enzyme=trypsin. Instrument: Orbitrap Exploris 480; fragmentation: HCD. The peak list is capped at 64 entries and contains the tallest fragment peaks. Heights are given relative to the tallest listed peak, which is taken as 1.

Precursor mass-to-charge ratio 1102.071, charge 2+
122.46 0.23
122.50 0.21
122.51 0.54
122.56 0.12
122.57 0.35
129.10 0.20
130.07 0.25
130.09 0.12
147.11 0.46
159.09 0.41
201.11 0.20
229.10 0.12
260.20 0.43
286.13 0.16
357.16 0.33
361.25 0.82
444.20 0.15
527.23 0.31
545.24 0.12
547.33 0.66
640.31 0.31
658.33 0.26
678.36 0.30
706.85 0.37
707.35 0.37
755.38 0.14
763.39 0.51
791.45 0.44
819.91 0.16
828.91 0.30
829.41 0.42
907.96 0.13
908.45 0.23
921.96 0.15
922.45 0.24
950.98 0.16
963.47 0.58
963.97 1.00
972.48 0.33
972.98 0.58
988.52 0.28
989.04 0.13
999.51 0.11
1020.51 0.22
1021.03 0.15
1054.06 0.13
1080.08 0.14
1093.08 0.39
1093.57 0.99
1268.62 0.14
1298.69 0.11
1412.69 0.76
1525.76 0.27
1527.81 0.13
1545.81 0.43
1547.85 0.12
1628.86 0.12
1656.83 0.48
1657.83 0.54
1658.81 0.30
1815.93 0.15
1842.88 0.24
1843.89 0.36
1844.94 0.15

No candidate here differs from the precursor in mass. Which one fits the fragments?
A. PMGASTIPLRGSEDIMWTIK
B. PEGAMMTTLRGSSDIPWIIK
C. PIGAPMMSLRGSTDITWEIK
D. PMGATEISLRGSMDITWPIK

Option: A; peptide: PMGASTIPLRGSEDIMWTIK.

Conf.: 99%
Annotation: 963.97 is b18-NH3(2+); 1093.57 is p-NH3(2+); 361.25 is y3; 1412.69 is b14; 547.33 is y4; 963.47 is b18-H2O(2+); 972.98 is b18(2+) M+1; 1657.83 is b16 M+1; 763.39 is b15(2+); 1656.83 is b16; 147.11 is y1; 791.45 is y6; 260.20 is y2; 1545.81 is y13; 829.41 is b16(2+) M+1; 159.09 is W immonium; 1093.08 is p-H2O(2+); 707.35 is b14(2+) M+1; 706.85 is b14(2+); 1843.89 is b17 M+1; 972.48 is b18(2+); 357.16 is b4; 527.23 is b6-H2O; 640.31 is b7-H2O; 678.36 is y5; 828.91 is b16(2+); 1525.76 is b15; 658.33 is b7; 1842.88 is b17; 1020.51 is b19-NH3(2+); 201.11 is a2; 129.10 is y1-H2O; 819.91 is b16-H2O(2+); 286.13 is b3; 950.98 is y17-NH3(2+); 921.96 is b17(2+); 444.20 is b5; 755.38 is b8; 1527.81 is y13-H2O; 545.24 is b6; 229.10 is b2; 130.09 is y1-NH3